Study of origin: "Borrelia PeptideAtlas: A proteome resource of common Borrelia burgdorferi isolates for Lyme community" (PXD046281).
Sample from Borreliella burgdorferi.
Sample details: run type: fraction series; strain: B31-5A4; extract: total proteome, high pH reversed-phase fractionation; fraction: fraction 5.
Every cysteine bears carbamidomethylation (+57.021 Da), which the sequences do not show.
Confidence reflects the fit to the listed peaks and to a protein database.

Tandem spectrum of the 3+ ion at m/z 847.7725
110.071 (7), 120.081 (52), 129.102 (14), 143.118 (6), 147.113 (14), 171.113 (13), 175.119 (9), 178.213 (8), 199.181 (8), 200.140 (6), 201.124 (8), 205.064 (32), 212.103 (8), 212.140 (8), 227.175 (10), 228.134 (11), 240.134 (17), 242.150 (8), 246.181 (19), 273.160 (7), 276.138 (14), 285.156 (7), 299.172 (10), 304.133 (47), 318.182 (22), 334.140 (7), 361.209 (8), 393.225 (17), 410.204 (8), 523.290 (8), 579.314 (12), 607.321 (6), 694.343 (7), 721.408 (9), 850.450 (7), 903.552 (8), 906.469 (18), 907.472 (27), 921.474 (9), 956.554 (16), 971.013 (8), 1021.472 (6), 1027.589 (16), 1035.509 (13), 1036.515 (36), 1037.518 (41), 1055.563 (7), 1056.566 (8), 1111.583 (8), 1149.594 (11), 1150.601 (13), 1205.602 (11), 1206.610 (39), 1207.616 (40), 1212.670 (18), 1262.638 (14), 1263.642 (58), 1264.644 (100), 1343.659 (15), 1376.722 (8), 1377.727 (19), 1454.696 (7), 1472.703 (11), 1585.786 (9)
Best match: M[Oxidation]GVQGIAGLIIEHGEVNIDFADVK (0.99)
PTMs: oxidation on M1 | Theoretical neutral mass: 2540.2945 Da | Matched intensity: 39% | Precursor neutral mass: 2540.296 Da
Fragment ions:
120.08	immonium F
304.13	b3
1207.62	y11 13C
1206.61	y11
205.06	b2
246.18	y2
240.13	b3-CH4SO
1343.66	y12
129.10	y1-H2O
147.11	y1
276.14	a3
579.31	y5
1472.70	y13
299.17	int(QGI)
1585.79	y14
921.47	y8
242.15	int(GIA)
361.21	y3
1454.70	y13-H2O
694.34	y6
285.16	int(GVQ)
110.07	immonium H
334.14	int(DFA)